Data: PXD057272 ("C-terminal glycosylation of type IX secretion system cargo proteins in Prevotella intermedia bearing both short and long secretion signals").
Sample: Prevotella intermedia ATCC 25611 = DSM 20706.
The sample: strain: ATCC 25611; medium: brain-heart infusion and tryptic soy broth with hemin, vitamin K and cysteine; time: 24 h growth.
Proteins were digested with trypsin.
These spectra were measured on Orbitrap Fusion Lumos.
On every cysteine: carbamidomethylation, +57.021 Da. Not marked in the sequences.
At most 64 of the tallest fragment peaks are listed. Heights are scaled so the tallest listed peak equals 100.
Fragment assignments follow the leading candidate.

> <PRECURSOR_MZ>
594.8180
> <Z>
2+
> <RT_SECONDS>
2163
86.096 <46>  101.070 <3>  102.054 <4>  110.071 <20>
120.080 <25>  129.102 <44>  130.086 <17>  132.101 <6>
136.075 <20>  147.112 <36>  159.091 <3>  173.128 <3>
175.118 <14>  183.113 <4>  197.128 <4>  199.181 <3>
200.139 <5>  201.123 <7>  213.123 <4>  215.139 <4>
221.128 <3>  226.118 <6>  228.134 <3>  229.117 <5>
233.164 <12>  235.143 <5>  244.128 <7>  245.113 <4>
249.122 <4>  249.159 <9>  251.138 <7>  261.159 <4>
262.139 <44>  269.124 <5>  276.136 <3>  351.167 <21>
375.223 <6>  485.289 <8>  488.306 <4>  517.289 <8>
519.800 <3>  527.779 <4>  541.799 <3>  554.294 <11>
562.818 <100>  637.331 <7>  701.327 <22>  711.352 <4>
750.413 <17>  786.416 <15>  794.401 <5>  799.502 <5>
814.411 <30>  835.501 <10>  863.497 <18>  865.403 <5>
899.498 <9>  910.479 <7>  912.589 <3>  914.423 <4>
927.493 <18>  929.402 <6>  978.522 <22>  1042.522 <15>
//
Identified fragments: nothing assigned
Proposed sequence: no confident match